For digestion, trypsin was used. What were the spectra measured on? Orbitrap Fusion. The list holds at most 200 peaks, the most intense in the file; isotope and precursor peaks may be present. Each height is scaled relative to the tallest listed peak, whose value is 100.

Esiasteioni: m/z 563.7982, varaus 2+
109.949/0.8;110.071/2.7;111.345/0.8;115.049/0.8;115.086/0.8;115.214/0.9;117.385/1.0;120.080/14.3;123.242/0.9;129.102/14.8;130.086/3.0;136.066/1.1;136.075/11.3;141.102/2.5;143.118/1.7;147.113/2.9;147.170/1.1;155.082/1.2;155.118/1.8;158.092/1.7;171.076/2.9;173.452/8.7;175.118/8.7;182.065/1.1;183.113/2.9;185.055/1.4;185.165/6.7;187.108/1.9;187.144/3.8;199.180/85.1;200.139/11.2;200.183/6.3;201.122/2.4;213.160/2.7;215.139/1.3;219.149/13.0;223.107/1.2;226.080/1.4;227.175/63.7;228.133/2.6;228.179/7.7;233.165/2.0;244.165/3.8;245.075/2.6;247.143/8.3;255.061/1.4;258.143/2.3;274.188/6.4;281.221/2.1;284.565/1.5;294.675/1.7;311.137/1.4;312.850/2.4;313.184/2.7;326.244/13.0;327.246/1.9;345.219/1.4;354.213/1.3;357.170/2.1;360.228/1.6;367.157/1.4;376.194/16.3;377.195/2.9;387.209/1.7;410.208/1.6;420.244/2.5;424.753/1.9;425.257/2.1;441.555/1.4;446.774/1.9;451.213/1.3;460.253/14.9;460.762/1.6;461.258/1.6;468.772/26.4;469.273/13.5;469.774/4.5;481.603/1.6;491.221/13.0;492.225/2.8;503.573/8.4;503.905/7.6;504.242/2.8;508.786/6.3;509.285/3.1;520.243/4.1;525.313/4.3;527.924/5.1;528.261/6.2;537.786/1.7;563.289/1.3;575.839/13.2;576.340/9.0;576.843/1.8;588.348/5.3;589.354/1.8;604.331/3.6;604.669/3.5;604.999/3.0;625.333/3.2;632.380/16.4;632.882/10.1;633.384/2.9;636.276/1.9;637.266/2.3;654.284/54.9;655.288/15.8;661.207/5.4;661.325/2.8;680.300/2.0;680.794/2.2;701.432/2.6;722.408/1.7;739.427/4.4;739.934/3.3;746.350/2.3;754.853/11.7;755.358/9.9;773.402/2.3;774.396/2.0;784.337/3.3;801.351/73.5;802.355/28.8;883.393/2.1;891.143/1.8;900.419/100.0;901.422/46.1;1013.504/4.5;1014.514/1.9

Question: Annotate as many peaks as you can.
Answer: 175.118 y1 +R, 376.194 y3 +SN, 491.221 y4 +D, 654.284 y5 +Y, 801.351 y6 +F, 900.419 y7 +V, 1013.504 y8 +I, 227.175 b2 +LI, 326.244 b3 +V, 158.092 y1-NH3, 636.276 y5-H2O, 883.393 y7-NH3, 199.180 a2, 185.165 int. IV-CO, 213.160 int. IV, 219.149 int. VF-CO, 247.143 int. VF, 311.137 int. FY, 360.228 int. IVF, 410.208 int. VFY, 120.080 imm(F), 136.075 imm(Y), 200.183 a2 isotope, 228.179 b2 isotope, 327.246 b3 isotope, 377.195 y3 isotope, 492.225 y4 isotope, 655.288 y5 isotope, 802.355 y6 isotope, 901.422 y7 isotope, 1014.514 y8 isotope

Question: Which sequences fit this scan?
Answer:
  LIVFYDSNR, very strong, 99%

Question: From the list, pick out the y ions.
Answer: y1, y3, y4, y5, y6, y7 and y8.

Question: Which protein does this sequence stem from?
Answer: Transketolase (tkt, C0CUV7, [Clostridium] asparagiforme), residues 179 to 187.

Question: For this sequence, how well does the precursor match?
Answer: Calculated m/z: 563.7982; error: 0.0 ppm.